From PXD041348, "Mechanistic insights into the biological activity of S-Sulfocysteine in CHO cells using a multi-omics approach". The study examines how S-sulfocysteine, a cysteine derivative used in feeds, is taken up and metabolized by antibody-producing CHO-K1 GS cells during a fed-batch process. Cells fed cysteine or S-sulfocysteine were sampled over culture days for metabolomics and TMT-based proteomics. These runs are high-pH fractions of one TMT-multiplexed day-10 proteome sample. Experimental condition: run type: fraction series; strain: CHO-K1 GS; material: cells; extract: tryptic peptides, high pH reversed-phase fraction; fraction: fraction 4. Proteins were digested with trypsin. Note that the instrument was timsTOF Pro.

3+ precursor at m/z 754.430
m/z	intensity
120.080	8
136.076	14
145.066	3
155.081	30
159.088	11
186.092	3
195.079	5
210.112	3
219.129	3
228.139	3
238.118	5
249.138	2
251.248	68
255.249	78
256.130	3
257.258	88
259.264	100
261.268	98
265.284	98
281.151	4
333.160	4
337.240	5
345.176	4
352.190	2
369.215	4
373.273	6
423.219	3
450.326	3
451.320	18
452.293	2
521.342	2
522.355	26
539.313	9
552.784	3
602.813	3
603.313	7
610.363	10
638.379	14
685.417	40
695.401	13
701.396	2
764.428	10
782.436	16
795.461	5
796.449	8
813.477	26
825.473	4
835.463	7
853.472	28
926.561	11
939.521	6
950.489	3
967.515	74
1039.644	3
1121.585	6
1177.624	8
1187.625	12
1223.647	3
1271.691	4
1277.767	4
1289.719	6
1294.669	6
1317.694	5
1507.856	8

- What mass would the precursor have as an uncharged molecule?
  The calculation (m/z − 1.00728) × 3 returns 2260.268 Da.

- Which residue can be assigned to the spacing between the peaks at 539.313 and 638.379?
  The step is 99.066; valine (V) has residue mass 99.068 and matches it.

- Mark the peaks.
  451.32: y1; 522.36: y2; 685.42: y3; 813.48: y4; 926.56: y5; 1039.64: y6; 539.31: b2; 638.38: b3; 695.40: b4; 782.44: b5; 853.47: b6; 967.52: b7; 1121.59: b9; 795.46: y4-H2O; 796.45: y4-NH3; 764.43: b5-H2O; 835.46: b6-H2O; 950.49: b7-NH3; 825.47: a6; 939.52: a7; 238.12: int. PGT-H2O; 256.13: int. PGT; 369.22: int. PGTL; 120.08: immonium F; 136.08: immonium Y

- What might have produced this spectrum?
  (+304.21)-FSVGSANPGTLLQYAK(+304.21), high, 99%